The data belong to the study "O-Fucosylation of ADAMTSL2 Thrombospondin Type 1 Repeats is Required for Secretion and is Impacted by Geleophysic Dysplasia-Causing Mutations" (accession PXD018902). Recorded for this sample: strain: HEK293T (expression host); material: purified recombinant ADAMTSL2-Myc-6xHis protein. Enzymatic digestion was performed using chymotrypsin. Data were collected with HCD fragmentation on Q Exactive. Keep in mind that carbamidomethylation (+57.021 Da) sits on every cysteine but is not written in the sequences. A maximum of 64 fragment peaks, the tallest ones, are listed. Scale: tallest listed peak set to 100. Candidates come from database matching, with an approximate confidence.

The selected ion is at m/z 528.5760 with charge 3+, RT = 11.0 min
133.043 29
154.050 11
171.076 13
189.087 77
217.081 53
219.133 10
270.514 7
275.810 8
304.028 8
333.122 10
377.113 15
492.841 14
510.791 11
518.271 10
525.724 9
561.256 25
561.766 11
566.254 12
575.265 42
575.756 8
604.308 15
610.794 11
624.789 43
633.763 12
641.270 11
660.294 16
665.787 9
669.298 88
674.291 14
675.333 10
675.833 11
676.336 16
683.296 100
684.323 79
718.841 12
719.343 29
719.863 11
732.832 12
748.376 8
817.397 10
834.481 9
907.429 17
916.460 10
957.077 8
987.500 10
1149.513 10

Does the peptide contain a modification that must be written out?
No, nothing to report.

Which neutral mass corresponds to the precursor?
The value is 1582.706 Da, the product of (m/z − 1.00728) and 3.

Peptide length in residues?
14 residues long.

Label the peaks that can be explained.
219.133 = y2; 907.429 = y8; 518.271 = y9^2+; 604.308 = y11^2+; 684.323 = y12^2+; 217.081 = b2; 377.113 = b3; 633.763 = b11^2+; 683.296 = b12^2+; 732.832 = b13^2+; 674.291 = b12-H2O^2+; 189.087 = a2; 333.122 = internal CTA; 133.043 = immonium C(cam)

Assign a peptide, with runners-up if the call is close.
SECTAKCGERSVVT
Chance of being right: 0.99

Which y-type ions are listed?
y2, y8, y9, y11 and y12.

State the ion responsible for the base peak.
The peak at m/z 683.296 comes from b12^2+, that is, the first 12 residues (SECTAKCGERSV), charge 2+.

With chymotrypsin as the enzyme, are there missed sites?
It has none.

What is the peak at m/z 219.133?
The peak at m/z 219.133 is y2: the last 2 residues (VT), charge 1+.